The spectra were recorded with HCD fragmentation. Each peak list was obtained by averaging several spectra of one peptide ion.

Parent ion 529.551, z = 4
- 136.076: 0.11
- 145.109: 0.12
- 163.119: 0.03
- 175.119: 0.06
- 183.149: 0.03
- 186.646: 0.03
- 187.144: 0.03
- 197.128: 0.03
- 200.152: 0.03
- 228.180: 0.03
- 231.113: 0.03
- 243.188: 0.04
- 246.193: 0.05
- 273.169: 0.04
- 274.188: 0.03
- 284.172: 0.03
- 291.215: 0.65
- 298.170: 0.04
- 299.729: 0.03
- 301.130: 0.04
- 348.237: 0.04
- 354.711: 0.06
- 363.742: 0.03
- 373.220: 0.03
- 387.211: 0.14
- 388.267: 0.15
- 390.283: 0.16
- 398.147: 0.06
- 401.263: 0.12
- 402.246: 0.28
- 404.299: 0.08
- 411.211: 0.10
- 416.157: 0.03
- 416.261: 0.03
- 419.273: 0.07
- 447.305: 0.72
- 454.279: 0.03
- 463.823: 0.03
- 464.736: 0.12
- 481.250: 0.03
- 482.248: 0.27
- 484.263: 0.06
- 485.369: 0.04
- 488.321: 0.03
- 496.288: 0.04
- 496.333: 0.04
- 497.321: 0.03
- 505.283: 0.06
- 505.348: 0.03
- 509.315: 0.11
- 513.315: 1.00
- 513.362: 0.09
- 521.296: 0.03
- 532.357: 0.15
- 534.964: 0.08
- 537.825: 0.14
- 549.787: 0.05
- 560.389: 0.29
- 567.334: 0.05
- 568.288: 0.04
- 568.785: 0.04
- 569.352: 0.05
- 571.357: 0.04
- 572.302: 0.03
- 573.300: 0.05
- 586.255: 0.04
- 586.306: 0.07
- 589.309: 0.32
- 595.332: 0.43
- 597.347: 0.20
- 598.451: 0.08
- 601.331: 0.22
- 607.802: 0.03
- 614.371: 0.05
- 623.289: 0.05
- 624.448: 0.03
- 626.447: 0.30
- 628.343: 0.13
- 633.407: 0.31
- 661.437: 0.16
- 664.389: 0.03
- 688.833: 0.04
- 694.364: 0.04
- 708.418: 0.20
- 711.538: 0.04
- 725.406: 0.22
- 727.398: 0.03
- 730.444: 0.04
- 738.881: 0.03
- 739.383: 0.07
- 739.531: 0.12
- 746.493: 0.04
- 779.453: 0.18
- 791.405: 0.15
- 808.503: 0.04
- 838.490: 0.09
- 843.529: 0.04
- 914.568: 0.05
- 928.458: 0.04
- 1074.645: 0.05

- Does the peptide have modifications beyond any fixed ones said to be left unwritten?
  Yes, report an iTRAQ 4-plex tag on the N-terminus.

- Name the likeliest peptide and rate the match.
  [iTRAQ4plex]-RVLLIYDGIHYDPLQR
Posterior probability: 0.99
Close rivals: none close

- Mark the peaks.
  y4 = 513.32 | b4 = 626.45 | y6 = 791.41 | b8 2+ = 537.83 | y5 = 628.34 | cleaved tag = 145.11 | b5 = 739.53 | y7 2+ = 464.74 | Imm-Y = 136.08 | b7 2+ = 509.32 | b3 = 513.36 | a4 = 598.45 | b12 3+ = 534.96 | y1 = 175.12 | b8 = 1074.65 | y9 2+ = 549.79 | y7 = 928.46 | y11 2+ = 688.83 | y4-NH3 = 496.29 | a3 = 485.37 | a5 = 711.54 | b3-NH3 = 496.33 | internal-HYD = 416.16 | y3 = 416.26

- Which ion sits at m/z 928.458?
  The peak at m/z 928.458 is the ion y7, which here means the last 7 residues (HYDPLQR), charge 1+.